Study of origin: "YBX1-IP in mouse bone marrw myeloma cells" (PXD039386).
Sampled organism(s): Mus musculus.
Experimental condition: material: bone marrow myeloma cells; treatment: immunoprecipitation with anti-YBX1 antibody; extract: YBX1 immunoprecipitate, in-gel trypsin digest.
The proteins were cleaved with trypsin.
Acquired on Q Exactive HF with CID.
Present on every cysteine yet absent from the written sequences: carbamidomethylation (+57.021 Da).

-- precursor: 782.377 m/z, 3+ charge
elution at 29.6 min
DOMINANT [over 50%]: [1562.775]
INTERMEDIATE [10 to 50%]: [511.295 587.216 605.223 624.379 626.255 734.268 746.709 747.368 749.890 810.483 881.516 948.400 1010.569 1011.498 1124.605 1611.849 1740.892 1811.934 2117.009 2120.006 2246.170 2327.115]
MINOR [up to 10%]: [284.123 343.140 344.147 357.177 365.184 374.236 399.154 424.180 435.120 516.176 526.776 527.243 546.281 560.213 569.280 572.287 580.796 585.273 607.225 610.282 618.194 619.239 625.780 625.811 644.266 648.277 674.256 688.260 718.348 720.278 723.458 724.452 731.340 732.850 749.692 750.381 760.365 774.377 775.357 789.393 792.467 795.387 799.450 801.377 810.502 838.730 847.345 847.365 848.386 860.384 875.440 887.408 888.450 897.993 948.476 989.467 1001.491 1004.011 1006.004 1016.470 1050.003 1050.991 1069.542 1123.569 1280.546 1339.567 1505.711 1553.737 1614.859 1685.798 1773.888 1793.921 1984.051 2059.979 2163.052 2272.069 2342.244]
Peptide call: unassigned